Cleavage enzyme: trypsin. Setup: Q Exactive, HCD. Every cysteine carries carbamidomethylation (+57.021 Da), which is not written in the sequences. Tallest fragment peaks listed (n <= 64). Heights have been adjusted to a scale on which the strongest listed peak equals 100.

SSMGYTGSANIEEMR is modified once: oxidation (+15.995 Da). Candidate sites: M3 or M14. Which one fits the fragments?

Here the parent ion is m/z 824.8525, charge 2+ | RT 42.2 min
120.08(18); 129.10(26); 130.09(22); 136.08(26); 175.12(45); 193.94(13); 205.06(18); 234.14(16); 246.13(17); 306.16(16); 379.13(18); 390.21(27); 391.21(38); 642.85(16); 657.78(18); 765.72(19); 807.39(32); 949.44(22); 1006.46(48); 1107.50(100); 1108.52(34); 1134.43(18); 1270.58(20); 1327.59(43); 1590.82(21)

The modification is placed on M3, which gives SSM[Oxidation]GYTGSANIEEMR. Ion evidence (y9+ at 1006.46, y10+ at 1107.50 and y12+ at 1327.59) fits M3, not M14.

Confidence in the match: secure
Interpreted peaks: 175.12 y1+; 306.16 y2+; 949.44 y8+; 1006.46 y9+; 1107.50 y10+; 1270.58 y11+; 1327.59 y12+; 379.13 b4+; 205.06 int. M[Oxidation]G; 136.08 immonium Y